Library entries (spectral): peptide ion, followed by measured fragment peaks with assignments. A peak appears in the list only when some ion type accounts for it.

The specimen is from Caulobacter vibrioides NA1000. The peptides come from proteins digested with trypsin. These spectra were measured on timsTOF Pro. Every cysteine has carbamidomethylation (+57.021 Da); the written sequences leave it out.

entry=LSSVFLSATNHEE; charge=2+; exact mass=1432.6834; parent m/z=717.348
Peak m/z, int, annotation
270.145, 7, b3-18
288.153, 5, b3
369.211, 11, b4-18
387.218, 5, b4
482.199, 9, int. TNHE
506.293, 17, a5
511.179, 6, y4-17
516.282, 17, b5-18
524.239, 6, y9^2+
528.203, 22, y4
534.295, 5, b5
608.289, 8, y11-18^2+
629.251, 34, y5
700.290, 29, y6
708.842, 5, p-17^2+
787.318, 100, y7
882.399, 5, y8-18
900.409, 63, y8
1047.473, 84, y9
1146.540, 7, y10
1147.540, 9, y10 isotope
1233.567, 13, y11
1433.690, 25, p
Assignment confidence: very high, 99%

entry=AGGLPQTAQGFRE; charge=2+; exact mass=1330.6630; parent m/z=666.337
Peak m/z, int, annotation
271.175, 9, a4
299.166, 2, b4
304.160, 2, y2
508.250, 6, y4
636.304, 3, y5
707.349, 5, y6
808.397, 6, y7
936.453, 5, y8
1033.504, 100, y9
1203.613, 4, y11
1331.672, 10, p
Assignment confidence: very high, 99%